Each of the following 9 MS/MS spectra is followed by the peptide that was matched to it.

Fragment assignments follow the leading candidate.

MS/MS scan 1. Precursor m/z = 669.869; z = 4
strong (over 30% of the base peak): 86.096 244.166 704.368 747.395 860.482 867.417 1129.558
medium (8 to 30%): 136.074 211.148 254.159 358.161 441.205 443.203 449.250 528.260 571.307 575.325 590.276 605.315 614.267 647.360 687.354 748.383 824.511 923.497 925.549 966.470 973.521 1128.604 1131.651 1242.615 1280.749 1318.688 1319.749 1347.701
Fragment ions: [(647.360, "y_6"), (704.368, "y_7"), (867.417, "y_8"), (1242.615, "y_11"), (824.511, "b_7"), (925.549, "b_8"), (1280.749, "b_11"), (687.354, "y_7-NH3"), (1319.749, "b_12-H2O"), (86.096, "imm. L/I"), (136.074, "imm. Y")]
Top hit: INRIDIVTLLEGPIFDYGNISGTR
Est. probability: 90%
Competing matches: none

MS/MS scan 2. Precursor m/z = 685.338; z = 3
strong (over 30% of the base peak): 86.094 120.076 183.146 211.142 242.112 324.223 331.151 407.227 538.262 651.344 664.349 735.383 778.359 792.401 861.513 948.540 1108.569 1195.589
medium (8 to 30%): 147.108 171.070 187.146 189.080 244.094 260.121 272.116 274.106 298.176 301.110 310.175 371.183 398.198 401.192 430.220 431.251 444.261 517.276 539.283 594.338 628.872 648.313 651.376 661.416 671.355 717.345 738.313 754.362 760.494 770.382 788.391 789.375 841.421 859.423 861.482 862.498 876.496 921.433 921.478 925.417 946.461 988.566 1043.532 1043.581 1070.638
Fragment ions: [(310.175, "y_2"), (407.227, "y_3"), (538.262, "y_4"), (651.344, "y_5"), (861.482, "y_7"), (431.251, "y_7++"), (948.540, "y_8"), (1108.569, "y_9"), (1195.589, "y_10"), (260.121, "b_3"), (717.345, "b_8"), (788.391, "b_9"), (859.423, "b_10"), (946.461, "b_11"), (242.112, "b_3-H2O"), (770.382, "b_9-H2O"), (841.421, "b_10-H2O"), (274.106, "SGE internal"), (298.176, "SPI internal"), (86.094, "imm. L/I")]
Top hit: STAALSGEAASC[Carbamidomethyl]SPIIMPYK
Est. probability: 99%
Competing matches: none

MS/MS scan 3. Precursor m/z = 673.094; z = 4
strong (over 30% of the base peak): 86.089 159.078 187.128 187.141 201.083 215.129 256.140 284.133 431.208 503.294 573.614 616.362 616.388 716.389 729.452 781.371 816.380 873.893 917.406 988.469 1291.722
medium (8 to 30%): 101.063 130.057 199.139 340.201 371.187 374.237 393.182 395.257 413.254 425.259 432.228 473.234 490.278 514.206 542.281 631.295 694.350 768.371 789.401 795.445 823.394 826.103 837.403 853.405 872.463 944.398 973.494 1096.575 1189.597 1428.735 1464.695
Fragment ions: [(374.237, "y_3"), (616.362, "y_5"), (729.452, "y_6"), (1428.735, "y_11"), (872.463, "y_14++"), (973.494, "y_16++"), (1096.575, "y_18++"), (1189.597, "y_19++"), (187.141, "a_2")]
Top hit: TIPWFVSDTTIHDFNWLIEQVK
Est. probability: 90%
Competing matches: none

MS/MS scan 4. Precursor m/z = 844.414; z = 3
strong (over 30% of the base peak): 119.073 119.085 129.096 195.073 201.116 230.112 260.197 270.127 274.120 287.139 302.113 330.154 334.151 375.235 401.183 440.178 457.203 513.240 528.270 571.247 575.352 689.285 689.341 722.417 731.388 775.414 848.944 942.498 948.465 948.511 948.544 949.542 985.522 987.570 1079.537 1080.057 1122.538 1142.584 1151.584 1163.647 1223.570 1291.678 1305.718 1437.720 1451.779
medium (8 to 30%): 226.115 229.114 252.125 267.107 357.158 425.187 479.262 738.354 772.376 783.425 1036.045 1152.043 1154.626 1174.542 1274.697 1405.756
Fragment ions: [(260.197, "y_2"), (375.235, "y_3"), (575.352, "y_5"), (722.417, "y_6"), (948.511, "y_8"), (1163.647, "y_10"), (1291.678, "y_11"), (1405.756, "y_12"), (775.414, "y_14++"), (848.944, "y_15++"), (1079.537, "y_19++"), (1151.584, "y_21++"), (230.112, "b_2"), (287.139, "b_3"), (1274.697, "y_11-NH3")]
Top hit: TQGSSTSWFGSNQSKPEFTVDLK
Est. probability: 90%
Competing matches: none

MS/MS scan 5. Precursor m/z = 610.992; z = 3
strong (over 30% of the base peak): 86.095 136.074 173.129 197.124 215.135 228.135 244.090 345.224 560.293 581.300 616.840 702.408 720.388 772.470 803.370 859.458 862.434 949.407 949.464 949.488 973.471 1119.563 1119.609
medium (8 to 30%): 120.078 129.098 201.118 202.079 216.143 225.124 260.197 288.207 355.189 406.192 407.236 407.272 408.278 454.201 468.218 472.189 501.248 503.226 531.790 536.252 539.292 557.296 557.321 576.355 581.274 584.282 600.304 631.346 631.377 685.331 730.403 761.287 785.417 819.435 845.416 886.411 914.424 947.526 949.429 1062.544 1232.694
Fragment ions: [(260.197, "y_2"), (407.272, "y_3"), (631.346, "y_5"), (702.408, "y_6"), (862.434, "y_7"), (949.464, "y_8"), (1062.544, "y_9"), (1119.563, "y_10"), (560.293, "y_10++"), (616.840, "y_11++"), (730.403, "y_13++"), (845.416, "y_7-NH3"), (225.124, "b_2-H2O"), (468.218, "b_4-H2O"), (581.300, "b_5-H2O"), (215.135, "a_2"), (86.095, "imm. L/I"), (120.078, "imm. F")]
Top hit: ELENLIGISC[Carbamidomethyl]ASHFLK
Est. probability: 99%
Competing matches: none

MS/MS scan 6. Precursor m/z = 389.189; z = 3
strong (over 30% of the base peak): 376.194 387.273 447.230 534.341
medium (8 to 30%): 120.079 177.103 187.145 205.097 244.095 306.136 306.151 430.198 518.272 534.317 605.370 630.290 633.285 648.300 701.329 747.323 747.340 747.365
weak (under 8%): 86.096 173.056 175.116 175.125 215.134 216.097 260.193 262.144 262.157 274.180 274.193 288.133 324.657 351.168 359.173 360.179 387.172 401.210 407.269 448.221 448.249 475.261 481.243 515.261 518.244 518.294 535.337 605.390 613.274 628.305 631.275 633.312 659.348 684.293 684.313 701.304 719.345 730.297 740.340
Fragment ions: [(175.116, "y_1"), (376.194, "y_3"), (447.230, "y_4"), (518.272, "y_5"), (633.285, "y_6"), (747.340, "y_7"), (481.243, "y_9++"), (205.097, "b_2"), (306.151, "b_3"), (648.300, "b_6"), (719.345, "b_7"), (359.173, "y_3-NH3"), (430.198, "y_4-NH3"), (730.297, "y_7-NH3"), (288.133, "b_3-H2O"), (401.210, "b_4-H2O"), (515.261, "b_5-H2O"), (630.290, "b_6-H2O"), (631.275, "b_6-NH3"), (701.329, "b_7-H2O"), (177.103, "a_2"), (86.096, "imm. L/I"), (120.079, "imm. F")]
Top hit: GFTLNDAANSR
Est. probability: 99%
Competing matches: none

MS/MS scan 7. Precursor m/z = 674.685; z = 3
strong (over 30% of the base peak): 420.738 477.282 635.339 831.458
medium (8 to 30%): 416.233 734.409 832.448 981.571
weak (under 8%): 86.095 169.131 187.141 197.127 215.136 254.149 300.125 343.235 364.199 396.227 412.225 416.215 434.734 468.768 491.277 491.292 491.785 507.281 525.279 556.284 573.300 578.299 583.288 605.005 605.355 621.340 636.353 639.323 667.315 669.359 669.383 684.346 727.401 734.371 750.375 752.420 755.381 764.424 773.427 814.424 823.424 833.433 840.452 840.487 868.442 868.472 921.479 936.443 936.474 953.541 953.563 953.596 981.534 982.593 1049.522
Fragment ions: [(832.448, "y_13++"), (755.381, "b_6"), (868.442, "b_7"), (981.534, "b_8"), (953.541, "a_8"), (86.095, "imm. L/I")]
Top hit: ETQWPLLLPYSNYRNK
Est. probability: 90%
Competing matches: none

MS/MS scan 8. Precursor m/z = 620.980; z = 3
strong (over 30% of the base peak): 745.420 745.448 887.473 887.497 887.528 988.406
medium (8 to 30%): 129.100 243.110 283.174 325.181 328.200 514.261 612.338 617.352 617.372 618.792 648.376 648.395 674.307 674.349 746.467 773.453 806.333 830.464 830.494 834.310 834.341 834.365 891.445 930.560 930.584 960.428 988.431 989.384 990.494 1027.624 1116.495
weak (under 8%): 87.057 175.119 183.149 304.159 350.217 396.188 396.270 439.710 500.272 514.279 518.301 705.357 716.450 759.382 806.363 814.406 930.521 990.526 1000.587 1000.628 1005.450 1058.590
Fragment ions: [(175.119, "y_1"), (648.376, "y_5"), (745.448, "y_6"), (930.560, "y_8"), (1027.624, "y_9"), (674.349, "y_11++"), (514.261, "b_4"), (674.307, "b_5"), (834.310, "b_6"), (988.406, "b_8"), (1116.495, "b_9"), (806.333, "a_6"), (87.057, "imm. N")]
Top hit: IREDC[Carbamidomethyl]C[Carbamidomethyl]PGKPLNVFR
Est. probability: 99%
Competing matches: none

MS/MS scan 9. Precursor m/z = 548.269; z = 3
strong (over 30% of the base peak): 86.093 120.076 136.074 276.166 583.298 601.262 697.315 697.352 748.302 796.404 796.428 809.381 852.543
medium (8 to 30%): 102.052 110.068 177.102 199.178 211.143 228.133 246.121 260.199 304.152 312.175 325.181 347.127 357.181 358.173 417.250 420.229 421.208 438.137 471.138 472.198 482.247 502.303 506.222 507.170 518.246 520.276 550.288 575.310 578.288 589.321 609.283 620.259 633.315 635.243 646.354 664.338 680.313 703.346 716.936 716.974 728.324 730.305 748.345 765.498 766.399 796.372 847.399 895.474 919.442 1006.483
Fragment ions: [(260.199, "y_2"), (420.229, "y_3"), (583.298, "y_4"), (796.404, "y_6"), (895.474, "y_7"), (357.181, "b_3"), (472.198, "b_4"), (748.302, "b_6"), (847.399, "b_7"), (680.313, "y_5-NH3"), (730.305, "b_6-H2O"), (507.170, "DDEF internal"), (136.074, "imm. Y")]
Top hit: IQDDEFVVNYC[Carbamidomethyl]LK
Est. probability: 99%
Competing matches: none

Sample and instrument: Source species: Homo sapiens. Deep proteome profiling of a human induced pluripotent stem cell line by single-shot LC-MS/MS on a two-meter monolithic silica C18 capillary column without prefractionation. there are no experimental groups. Digestion enzyme: trypsin. Acquisition instrument: TripleTOF 5600.